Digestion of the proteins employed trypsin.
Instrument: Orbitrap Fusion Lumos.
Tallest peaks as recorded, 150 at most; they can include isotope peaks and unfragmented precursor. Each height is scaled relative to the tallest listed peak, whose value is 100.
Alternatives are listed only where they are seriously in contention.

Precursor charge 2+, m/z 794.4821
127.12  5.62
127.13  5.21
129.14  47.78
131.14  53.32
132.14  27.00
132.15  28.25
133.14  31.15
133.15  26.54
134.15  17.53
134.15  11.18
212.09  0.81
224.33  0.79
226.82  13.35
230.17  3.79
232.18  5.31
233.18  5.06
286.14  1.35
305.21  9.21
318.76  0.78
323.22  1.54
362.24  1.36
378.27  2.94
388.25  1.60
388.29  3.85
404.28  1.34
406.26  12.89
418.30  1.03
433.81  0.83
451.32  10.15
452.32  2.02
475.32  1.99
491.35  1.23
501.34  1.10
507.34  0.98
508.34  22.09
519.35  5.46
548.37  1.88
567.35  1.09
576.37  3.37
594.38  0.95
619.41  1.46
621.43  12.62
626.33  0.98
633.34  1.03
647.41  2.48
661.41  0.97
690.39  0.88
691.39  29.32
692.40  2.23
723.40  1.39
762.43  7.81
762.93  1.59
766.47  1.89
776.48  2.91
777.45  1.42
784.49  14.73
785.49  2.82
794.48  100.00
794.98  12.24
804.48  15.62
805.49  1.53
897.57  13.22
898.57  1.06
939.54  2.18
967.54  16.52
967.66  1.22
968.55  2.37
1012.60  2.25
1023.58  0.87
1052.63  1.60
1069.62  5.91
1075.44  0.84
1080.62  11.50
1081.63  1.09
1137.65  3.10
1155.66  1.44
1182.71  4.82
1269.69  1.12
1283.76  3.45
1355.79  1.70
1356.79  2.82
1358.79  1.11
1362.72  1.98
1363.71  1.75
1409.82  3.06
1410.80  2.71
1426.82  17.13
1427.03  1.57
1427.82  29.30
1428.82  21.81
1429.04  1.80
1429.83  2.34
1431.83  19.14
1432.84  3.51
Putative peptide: [TMTpro]-TLGDIYLGK[TMTpro] [99%]
PTMs: a TMTpro tag on the N-terminus and a TMTpro tag on K9; Precursor mass error: -2.0 ppm; Bond coverage: 8 of 8; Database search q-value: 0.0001
Ions assigned:
127.12: tag reporter
127.13: tag reporter
129.14: tag reporter
131.14: tag reporter
132.14: tag reporter
132.15: tag reporter
133.14: tag reporter
133.15: tag reporter
134.15: tag reporter
134.15: tag reporter
286.14: int LGD
305.21: cleaved tag
378.27: a1
406.26: b1
451.32: y1
452.32: y1+i
491.35: a2
501.34: b2-H2O
508.34: y2
519.35: b2
548.37: a3
576.37: b3
621.43: y3
691.39: b4
692.40: b4+i
766.47: y4-H2O
776.48: a5
784.49: y4
785.49: y4+i
794.48: p(2+)
794.98: p(2+)+i
804.48: b5
805.49: b5+i
897.57: y5
898.57: y5+i
939.54: a6
967.54: b6
968.55: b6+i
1012.60: y6
1052.63: a7
1069.62: y7
1080.62: b7
1081.63: b7+i
1137.65: b8
1182.71: y8